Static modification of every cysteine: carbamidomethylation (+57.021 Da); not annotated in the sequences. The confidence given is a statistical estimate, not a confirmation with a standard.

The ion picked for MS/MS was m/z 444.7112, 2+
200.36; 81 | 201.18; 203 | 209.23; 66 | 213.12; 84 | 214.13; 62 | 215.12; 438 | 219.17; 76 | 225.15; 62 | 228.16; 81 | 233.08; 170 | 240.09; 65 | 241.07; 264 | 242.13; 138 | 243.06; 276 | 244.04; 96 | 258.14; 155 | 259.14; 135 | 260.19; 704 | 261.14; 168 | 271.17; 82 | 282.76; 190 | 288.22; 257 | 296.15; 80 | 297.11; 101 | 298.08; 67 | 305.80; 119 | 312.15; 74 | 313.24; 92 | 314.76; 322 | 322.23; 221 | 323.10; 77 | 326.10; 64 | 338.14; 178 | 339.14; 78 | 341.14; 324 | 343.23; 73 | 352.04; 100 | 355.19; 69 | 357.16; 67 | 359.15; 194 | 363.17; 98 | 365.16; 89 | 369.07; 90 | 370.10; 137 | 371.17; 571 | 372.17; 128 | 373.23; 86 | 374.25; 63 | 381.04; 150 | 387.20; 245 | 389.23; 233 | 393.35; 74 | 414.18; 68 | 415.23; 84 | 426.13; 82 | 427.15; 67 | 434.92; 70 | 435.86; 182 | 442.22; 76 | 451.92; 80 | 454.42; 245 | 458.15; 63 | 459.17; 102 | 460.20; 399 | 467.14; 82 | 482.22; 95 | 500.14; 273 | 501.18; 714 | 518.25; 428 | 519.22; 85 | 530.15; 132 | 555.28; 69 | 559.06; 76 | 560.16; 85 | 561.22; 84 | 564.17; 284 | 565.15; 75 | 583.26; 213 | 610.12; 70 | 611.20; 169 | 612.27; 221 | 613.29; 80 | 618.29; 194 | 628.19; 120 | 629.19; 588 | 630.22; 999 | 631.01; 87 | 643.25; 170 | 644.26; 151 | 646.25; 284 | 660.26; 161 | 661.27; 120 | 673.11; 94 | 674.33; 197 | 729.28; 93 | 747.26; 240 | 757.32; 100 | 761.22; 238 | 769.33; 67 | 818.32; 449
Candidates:
* (pyro)-QMQEELK, 99%
Molecular formula: C37H61N9O14S | Theoretical neutral mass: 887.4059 Da | Precursor error: +2.2 ppm | Matched intensity: 25% | Protein's organism: Bacillus subtilis | Precursor neutral mass: 887.408 Da | Residues whose order the peaks leave open: Q1-M2, L6-K7
What each peak is:
a2 215.12
b2-H2O 225.15
b2 243.06
y2 260.19
a3 343.23
b3 371.17
y3 389.23
precursor-H2O(2+) 435.86
b4 500.14
y4 518.25
y4+i 519.22
b5-H2O 611.20
b5 629.19
y5 646.25

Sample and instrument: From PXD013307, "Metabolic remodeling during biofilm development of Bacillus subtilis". The analysed material came from Bacillus subtilis subsp. subtilis NCIB 3610 = ATCC 6051 = DSM 10. Sample details: strain: NCIB 3610; material: pellicle biofilm cells; time: 32 h. Digested with trypsin. Peptide fragmentation: HCD. Fragments were measured at unit resolution, so match them within 0.5 m/z.